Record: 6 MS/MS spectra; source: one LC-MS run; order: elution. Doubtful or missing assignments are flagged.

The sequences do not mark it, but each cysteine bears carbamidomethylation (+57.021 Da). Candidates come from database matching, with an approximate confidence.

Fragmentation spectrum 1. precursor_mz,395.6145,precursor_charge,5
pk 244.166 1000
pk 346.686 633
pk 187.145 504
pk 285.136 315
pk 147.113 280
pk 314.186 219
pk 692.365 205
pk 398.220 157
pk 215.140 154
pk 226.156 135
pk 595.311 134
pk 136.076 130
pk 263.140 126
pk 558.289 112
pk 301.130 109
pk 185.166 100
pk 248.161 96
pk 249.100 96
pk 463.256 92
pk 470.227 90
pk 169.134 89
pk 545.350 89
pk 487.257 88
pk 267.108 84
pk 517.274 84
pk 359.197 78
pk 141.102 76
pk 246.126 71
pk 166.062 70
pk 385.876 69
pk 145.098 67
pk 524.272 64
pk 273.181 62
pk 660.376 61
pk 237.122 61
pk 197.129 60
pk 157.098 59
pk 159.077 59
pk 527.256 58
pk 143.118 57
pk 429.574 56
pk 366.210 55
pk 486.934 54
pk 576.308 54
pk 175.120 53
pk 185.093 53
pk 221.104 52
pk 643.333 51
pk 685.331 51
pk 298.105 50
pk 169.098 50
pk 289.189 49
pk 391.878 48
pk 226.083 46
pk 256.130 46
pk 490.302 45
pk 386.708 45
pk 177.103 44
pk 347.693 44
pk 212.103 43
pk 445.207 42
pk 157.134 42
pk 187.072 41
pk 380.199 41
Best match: TIEHGFPHKPSALAQDPK as its M+1 isotope
Certainty: high, 90%
Mods: none
Elemental formula: C89H137N25O26
Bond coverage: 8 of 17
Source protein: Lethal giant larvae homologue 2 domain-containing protein (NEMVEDRAFT_v1g85009, A7RKR7)
Protein's organism: Nematostella vectensis
Observed mass: 1973.036 Da (M+1 peak)
Fragment assignments:
pk 244.166 1000 y2
pk 346.686 633 none
pk 187.145 504 a2
pk 285.136 315 none
pk 147.113 280 y1
pk 314.186 219 none
pk 692.365 205 none
pk 398.220 157 none
pk 215.140 154 b2
pk 226.156 135 y2-H2O
pk 595.311 134 none
pk 136.076 130 none
pk 263.140 126 none
pk 558.289 112 y5
pk 301.130 109 none
pk 185.166 100 none
pk 248.161 96 none
pk 249.100 96 none
pk 463.256 92 none
pk 470.227 90 y4-NH3
pk 169.134 89 none
pk 545.350 89 none
pk 487.257 88 y4
pk 267.108 84 none
pk 517.274 84 none
pk 359.197 78 y3
pk 141.102 76 none
pk 246.126 71 none
pk 166.062 70 none
pk 385.876 69 none
pk 145.098 67 none
pk 524.272 64 b9(2+)
pk 273.181 62 none
pk 660.376 61 none
pk 237.122 61 none
pk 197.129 60 b2-H2O
pk 157.098 59 none
pk 159.077 59 none
pk 527.256 58 none
pk 143.118 57 none
pk 429.574 56 none
pk 366.210 55 none
pk 486.934 54 none
pk 576.308 54 none
pk 175.120 53 none
pk 185.093 53 none
pk 221.104 52 none
pk 643.333 51 b12-NH3(2+)
pk 685.331 51 b6
pk 298.105 50 none
pk 169.098 50 none
pk 289.189 49 none
pk 391.878 48 none
pk 226.083 46 none
pk 256.130 46 int(PSA)
pk 490.302 45 none
pk 386.708 45 none
pk 177.103 44 none
pk 347.693 44 none
pk 212.103 43 none
pk 445.207 42 none
pk 157.134 42 none
pk 187.072 41 none
pk 380.199 41 none

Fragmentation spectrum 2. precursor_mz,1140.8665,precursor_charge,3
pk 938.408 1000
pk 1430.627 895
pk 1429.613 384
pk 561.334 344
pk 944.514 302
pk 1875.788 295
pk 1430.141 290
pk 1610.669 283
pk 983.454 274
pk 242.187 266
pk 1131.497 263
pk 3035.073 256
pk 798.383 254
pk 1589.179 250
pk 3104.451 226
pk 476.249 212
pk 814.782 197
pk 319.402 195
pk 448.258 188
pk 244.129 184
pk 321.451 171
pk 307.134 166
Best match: IKTFAPWQCDKPAPPAPCEDVNVCSYPDR as its M+2 isotope
Certainty: low, 60%
Observed mass: 3419.578 Da (M+2 peak)
Fragment assignments:
pk 938.408 1000 y16(2+)
pk 1430.627 895 none
pk 1429.613 384 y24(2+)
pk 561.334 344 b5
pk 944.514 302 none
pk 1875.788 295 y16
pk 1430.141 290 none
pk 1610.669 283 y13
pk 983.454 274 none
pk 242.187 266 b2
pk 1131.497 263 none
pk 3035.073 256 none
pk 798.383 254 none
pk 1589.179 250 y27(2+)
pk 3104.451 226 none
pk 476.249 212 none
pk 814.782 197 none
pk 319.402 195 none
pk 448.258 188 none
pk 244.129 184 int(DK)
pk 321.451 171 none
pk 307.134 166 none

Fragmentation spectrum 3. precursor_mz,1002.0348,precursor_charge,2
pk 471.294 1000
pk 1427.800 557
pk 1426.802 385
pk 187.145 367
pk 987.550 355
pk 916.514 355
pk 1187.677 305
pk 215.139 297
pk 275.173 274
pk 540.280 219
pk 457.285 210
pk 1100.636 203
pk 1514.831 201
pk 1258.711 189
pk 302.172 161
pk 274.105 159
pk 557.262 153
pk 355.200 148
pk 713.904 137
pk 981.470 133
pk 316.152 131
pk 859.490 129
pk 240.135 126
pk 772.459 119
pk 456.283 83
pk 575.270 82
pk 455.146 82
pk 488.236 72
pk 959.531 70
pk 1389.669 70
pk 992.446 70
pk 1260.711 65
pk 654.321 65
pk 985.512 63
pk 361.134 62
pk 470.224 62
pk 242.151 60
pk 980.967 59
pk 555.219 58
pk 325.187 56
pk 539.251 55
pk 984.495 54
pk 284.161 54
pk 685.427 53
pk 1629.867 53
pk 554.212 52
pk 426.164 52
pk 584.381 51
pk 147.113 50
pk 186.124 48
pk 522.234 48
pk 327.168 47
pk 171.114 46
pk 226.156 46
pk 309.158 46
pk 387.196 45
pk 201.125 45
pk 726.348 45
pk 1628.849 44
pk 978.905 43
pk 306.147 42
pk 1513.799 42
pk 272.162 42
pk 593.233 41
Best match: TLSADSPAASLAGSSTLPVGAK as its M+2 isotope
Certainty: very high, 99%
Mods: none
Elemental formula: C85H145N23O32
Bond coverage: 17 of 21
Source protein: Actin interacting protein 3-like C-terminal domain-containing protein (NEMVEDRAFT_v1g240865, A7RUX7)
Protein's organism: Nematostella vectensis
Observed mass: 2002.055 Da (M+2 peak)
Fragment assignments:
pk 471.294 1000 y5
pk 1427.800 557 y16 iso1
pk 1426.802 385 y16
pk 187.145 367 a2
pk 987.550 355 y11
pk 916.514 355 y10
pk 1187.677 305 y13
pk 215.139 297 b2
pk 275.173 274 y3
pk 540.280 219 none
pk 457.285 210 none
pk 1100.636 203 y12
pk 1514.831 201 none
pk 1258.711 189 y14
pk 302.172 161 b3
pk 274.105 159 int(SAD)
pk 557.262 153 b6-H2O
pk 355.200 148 b4-H2O
pk 713.904 137 y16(2+)
pk 981.470 133 none
pk 316.152 131 none
pk 859.490 129 y9
pk 240.135 126 int(PAA)
pk 772.459 119 y8
pk 456.283 83 none
pk 575.270 82 b6
pk 455.146 82 none
pk 488.236 72 b5
pk 959.531 70 none
pk 1389.669 70 none
pk 992.446 70 none
pk 1260.711 65 none
pk 654.321 65 b7-H2O
pk 985.512 63 none
pk 361.134 62 int(SADS)
pk 470.224 62 b5-H2O
pk 242.151 60 int(LAG)
pk 980.967 59 none
pk 555.219 58 none
pk 325.187 56 int(PVGA)
pk 539.251 55 none
pk 984.495 54 none
pk 284.161 54 b3-H2O
pk 685.427 53 y7
pk 1629.867 53 none
pk 554.212 52 none
pk 426.164 52 none
pk 584.381 51 y6
pk 147.113 50 y1
pk 186.124 48 none
pk 522.234 48 none
pk 327.168 47 int(SPAA)
pk 171.114 46 none
pk 226.156 46 none
pk 309.158 46 none
pk 387.196 45 none
pk 201.125 45 y2-NH3
pk 726.348 45 none
pk 1628.849 44 y18
pk 978.905 43 none
pk 306.147 42 none
pk 1513.799 42 none
pk 272.162 42 int(LSA)
pk 593.233 41 none

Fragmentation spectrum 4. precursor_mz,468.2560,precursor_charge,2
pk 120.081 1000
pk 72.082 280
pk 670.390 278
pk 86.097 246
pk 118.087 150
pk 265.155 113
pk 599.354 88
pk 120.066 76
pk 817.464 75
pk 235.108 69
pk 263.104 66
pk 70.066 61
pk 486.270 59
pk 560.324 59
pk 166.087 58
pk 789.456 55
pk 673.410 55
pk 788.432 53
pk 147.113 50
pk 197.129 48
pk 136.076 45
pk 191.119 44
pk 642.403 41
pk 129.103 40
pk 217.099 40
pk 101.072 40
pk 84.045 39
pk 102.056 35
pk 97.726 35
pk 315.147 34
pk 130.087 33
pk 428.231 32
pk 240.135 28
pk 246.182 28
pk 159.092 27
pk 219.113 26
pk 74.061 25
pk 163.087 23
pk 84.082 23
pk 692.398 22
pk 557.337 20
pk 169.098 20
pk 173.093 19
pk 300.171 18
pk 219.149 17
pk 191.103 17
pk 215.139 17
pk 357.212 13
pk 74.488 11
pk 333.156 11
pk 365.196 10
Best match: FDLWQVK
Certainty: moderate, 80%
Observed mass: 934.497 Da
Fragment assignments:
pk 120.081 1000 imm. F
pk 72.082 280 imm. V
pk 670.390 278 none
pk 86.097 246 imm. L/I
pk 118.087 150 none
pk 265.155 113 none
pk 599.354 88 none
pk 120.066 76 none
pk 817.464 75 none
pk 235.108 69 a2
pk 263.104 66 b2
pk 70.066 61 none
pk 486.270 59 none
pk 560.324 59 y4
pk 166.087 58 none
pk 789.456 55 none
pk 673.410 55 y5
pk 788.432 53 y6
pk 147.113 50 y1
pk 197.129 48 none
pk 136.076 45 none
pk 191.119 44 none
pk 642.403 41 none
pk 129.103 40 y1-H2O
pk 217.099 40 none
pk 101.072 40 imm. Q
pk 84.045 39 imm. Q-NH3
pk 102.056 35 none
pk 97.726 35 none
pk 315.147 34 int(WQ)
pk 130.087 33 y1-NH3
pk 428.231 32 int(LWQ)
pk 240.135 28 none
pk 246.182 28 y2
pk 159.092 27 imm. W
pk 219.113 26 none
pk 74.061 25 none
pk 163.087 23 none
pk 84.082 23 imm. K-NH3
pk 692.398 22 none
pk 557.337 20 none
pk 169.098 20 none
pk 173.093 19 none
pk 300.171 18 int(LW)
pk 219.149 17 none
pk 191.103 17 none
pk 215.139 17 none
pk 357.212 13 y3-NH3
pk 74.488 11 none
pk 333.156 11 none
pk 365.196 10 none

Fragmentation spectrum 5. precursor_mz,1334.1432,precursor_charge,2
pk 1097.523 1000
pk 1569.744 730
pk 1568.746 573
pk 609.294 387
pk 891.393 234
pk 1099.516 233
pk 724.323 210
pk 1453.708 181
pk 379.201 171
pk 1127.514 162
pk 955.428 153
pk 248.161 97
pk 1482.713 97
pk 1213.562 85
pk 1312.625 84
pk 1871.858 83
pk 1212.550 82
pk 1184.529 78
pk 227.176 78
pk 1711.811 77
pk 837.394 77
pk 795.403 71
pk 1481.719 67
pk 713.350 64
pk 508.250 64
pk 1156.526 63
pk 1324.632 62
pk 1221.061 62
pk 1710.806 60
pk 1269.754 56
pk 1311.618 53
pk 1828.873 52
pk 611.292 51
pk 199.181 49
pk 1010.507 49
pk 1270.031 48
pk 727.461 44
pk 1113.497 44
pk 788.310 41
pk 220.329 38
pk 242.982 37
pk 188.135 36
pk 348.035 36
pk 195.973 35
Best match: LIADGSTHCGTAGLVDPYLDTEMTK as its M+2 isotope
Certainty: very high, 99%
Mods: only the fixed ones
Elemental formula: C113H181N29O41S2
Bond coverage: 14 of 24
Source protein: Amidohydrolase 3 domain-containing protein (NEMVEDRAFT_v1g237634, A7T0L2)
Protein's organism: Nematostella vectensis
Observed mass: 2666.272 Da (M+2 peak)
Fragment assignments:
pk 1097.523 1000 y9
pk 1569.744 730 b16 iso1
pk 1568.746 573 b16
pk 609.294 387 y5
pk 891.393 234 none
pk 1099.516 233 none
pk 724.323 210 y6
pk 1453.708 181 b15
pk 379.201 171 y3
pk 1127.514 162 none
pk 955.428 153 b9
pk 248.161 97 y2
pk 1482.713 97 y13 iso1
pk 1213.562 85 y10 iso1
pk 1312.625 84 y11 iso1
pk 1871.858 83 none
pk 1212.550 82 y10
pk 1184.529 78 b12
pk 227.176 78 b2
pk 1711.811 77 y16 iso1
pk 837.394 77 y7
pk 795.403 71 b8
pk 1481.719 67 y13
pk 713.350 64 none
pk 508.250 64 y4
pk 1156.526 63 none
pk 1324.632 62 prec-NH3(2+)
pk 1221.061 62 none
pk 1710.806 60 y16
pk 1269.754 56 none
pk 1311.618 53 y11
pk 1828.873 52 b18
pk 611.292 51 none
pk 199.181 49 a2
pk 1010.507 49 none
pk 1270.031 48 none
pk 727.461 44 none
pk 1113.497 44 b11
pk 788.310 41 none
pk 220.329 38 none
pk 242.982 37 none
pk 188.135 36 none
pk 348.035 36 none
pk 195.973 35 none

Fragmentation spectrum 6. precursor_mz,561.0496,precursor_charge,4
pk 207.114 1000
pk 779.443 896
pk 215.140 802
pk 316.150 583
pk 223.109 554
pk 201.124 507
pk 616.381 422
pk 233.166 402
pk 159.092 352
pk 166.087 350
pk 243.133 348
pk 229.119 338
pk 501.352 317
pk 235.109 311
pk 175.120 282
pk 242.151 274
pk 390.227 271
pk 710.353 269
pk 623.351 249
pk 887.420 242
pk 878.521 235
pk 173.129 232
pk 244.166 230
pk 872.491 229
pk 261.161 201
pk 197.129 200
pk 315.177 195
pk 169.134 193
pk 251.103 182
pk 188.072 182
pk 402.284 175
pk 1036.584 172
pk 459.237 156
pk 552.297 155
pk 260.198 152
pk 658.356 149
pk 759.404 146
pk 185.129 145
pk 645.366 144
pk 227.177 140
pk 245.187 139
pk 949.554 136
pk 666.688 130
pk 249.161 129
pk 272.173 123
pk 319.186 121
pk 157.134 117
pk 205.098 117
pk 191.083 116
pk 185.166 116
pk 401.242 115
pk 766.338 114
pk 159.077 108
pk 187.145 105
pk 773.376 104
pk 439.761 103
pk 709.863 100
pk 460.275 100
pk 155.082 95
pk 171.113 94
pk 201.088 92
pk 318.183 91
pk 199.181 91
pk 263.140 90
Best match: IEDDLEHVGPVSAVYDVVKR as its M+1 isotope
Certainty: very high, 99%
Mods: none
Elemental formula: C99H158N26O33
Bond coverage: 11 of 19
Source protein: Microtubule-actin cross-linking factor 1 (NEMVEDRAFT_v1g189121, A7SF35)
Protein's organism: Nematostella vectensis
Observed mass: 2240.169 Da (M+1 peak)
Fragment assignments:
pk 207.114 1000 none
pk 779.443 896 y6
pk 215.140 802 a2
pk 316.150 583 none
pk 223.109 554 none
pk 201.124 507 none
pk 616.381 422 y5
pk 233.166 402 none
pk 159.092 352 none
pk 166.087 350 none
pk 243.133 348 b2
pk 229.119 338 none
pk 501.352 317 y4
pk 235.109 311 none
pk 175.120 282 y1
pk 242.151 274 none
pk 390.227 271 y6(2+)
pk 710.353 269 none
pk 623.351 249 none
pk 887.420 242 none
pk 878.521 235 y7
pk 173.129 232 none
pk 244.166 230 none
pk 872.491 229 none
pk 261.161 201 none
pk 197.129 200 none
pk 315.177 195 none
pk 169.134 193 none
pk 251.103 182 none
pk 188.072 182 none
pk 402.284 175 y3
pk 1036.584 172 y9
pk 459.237 156 none
pk 552.297 155 y15(3+)
pk 260.198 152 none
pk 658.356 149 none
pk 759.404 146 none
pk 185.129 145 none
pk 645.366 144 y12(2+)
pk 227.177 140 none
pk 245.187 139 none
pk 949.554 136 y8
pk 666.688 130 y18(3+)
pk 249.161 129 none
pk 272.173 123 none
pk 319.186 121 none
pk 157.134 117 none
pk 205.098 117 none
pk 191.083 116 none
pk 185.166 116 none
pk 401.242 115 none
pk 766.338 114 none
pk 159.077 108 none
pk 187.145 105 none
pk 773.376 104 none
pk 439.761 103 y7(2+)
pk 709.863 100 none
pk 460.275 100 none
pk 155.082 95 none
pk 171.113 94 none
pk 201.088 92 none
pk 318.183 91 none
pk 199.181 91 none
pk 263.140 90 none

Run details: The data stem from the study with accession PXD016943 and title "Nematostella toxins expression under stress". Biological source: Nematostella vectensis. Conditions of this sample: material: whole polyps (3 females pooled); strain: North Carolina population; treatment: control (20 °C, normal conditions). For digestion, trypsin was used. The peptide ions were fragmented by HCD; the mass spectrometer was Q Exactive.